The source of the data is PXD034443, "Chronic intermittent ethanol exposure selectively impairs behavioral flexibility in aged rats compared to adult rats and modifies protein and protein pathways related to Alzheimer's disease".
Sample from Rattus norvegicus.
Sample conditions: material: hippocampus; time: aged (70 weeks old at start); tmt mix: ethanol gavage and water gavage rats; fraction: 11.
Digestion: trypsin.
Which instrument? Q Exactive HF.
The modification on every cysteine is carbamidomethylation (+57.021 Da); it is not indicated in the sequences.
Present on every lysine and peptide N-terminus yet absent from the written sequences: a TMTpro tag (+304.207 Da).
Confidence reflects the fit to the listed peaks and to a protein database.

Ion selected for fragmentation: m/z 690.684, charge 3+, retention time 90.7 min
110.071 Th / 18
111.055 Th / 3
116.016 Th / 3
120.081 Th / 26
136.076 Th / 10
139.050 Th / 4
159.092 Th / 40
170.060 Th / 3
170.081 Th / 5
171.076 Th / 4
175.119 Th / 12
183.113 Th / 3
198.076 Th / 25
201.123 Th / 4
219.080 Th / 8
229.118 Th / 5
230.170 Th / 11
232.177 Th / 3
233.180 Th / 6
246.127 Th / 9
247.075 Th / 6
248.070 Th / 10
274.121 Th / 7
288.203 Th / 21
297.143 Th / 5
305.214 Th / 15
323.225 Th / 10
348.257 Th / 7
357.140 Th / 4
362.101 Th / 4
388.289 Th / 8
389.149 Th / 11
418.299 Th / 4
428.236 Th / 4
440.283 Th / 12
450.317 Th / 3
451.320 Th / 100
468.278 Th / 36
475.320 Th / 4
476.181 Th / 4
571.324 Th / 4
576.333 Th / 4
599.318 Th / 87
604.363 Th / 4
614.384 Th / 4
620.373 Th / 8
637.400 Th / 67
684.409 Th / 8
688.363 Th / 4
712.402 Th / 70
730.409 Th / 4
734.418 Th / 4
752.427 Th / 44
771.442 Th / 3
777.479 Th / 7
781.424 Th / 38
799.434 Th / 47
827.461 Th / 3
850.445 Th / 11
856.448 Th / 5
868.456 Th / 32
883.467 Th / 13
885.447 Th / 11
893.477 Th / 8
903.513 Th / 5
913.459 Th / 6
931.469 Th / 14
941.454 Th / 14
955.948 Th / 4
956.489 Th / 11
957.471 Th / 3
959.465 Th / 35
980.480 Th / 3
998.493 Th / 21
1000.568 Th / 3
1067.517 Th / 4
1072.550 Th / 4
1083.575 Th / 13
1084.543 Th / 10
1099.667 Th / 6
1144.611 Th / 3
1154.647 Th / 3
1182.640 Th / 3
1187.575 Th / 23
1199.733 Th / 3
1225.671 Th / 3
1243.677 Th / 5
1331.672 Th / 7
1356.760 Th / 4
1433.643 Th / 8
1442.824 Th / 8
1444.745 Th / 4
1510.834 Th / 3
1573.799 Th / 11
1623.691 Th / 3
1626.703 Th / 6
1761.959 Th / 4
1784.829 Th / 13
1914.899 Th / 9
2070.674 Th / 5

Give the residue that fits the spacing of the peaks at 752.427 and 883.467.
They sit 131.040 apart, and that matches methionine (M) (residue mass 131.040).

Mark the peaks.
mz,ion
451.32,y1
637.40,y2
752.43,y3
883.47,y4
998.49,y5
468.28,b1
599.32,b2
712.40,b3
799.43,b4
959.47,b5
1072.55,b6
1187.58,b7
1433.64,b9
620.37,y2-17
734.42,y3-18
980.48,y5-18
781.42,b4-18
941.45,b5-18
440.28,a1
571.32,a2
684.41,a3
771.44,a4
931.47,a5
183.11,int LS-18
201.12,int LS
219.08,int DM-28
229.12,int ID
246.13,int CI-28
247.08,int DM
248.07,int SC
274.12,int CI
362.10,int DMD
389.15,int CID
476.18,int SCID
136.08,Imm-Y
159.09,Imm-W
305.21,whole tag

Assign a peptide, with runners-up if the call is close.
YMLSCIDMDWK
Certainty: near certain